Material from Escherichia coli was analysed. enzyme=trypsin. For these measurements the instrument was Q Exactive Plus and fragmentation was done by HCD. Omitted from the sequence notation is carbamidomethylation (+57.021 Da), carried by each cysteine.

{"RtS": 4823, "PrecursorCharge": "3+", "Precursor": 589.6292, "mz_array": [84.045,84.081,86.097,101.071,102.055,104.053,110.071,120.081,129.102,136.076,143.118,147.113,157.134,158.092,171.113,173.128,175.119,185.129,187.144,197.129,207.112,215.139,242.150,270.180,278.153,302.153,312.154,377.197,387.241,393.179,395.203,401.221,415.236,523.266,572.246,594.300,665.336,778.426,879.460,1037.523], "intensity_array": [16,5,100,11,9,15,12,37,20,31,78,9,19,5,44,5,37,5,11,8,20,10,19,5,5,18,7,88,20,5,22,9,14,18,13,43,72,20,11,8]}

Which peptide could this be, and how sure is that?
AVAIDMESATIAAQGYR
Confidence in the match: near certain, 99%
Next best: none in contention

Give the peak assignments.
y1 at 175.119, y3 at 395.203, y4 at 523.266, y5 at 594.300, y6 at 665.336, y7 at 778.426, y8 at 879.460, b2 at 171.113, b3 at 242.150, y1-NH3 at 158.092, a2 at 143.118, internal AI-CO at 157.134, internal AI at 185.129, internal TI-CO at 187.144, internal TI-H2O at 197.129, internal TI at 215.139, imm E-H2O at 84.045, imm L/I at 86.097, imm Q at 101.071, imm E at 102.055, imm M at 104.053, imm Y at 136.076

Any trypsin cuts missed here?
Zero.

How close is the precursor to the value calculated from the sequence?
Since the calculated m/z is 589.6296, the error works out to -0.6 ppm.

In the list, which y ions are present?
y1, y3, y4, y5, y6, y7 and y8.

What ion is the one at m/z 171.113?
The identity of the m/z 171.113 peak is b2: the first 2 residues (AV), charge 1+.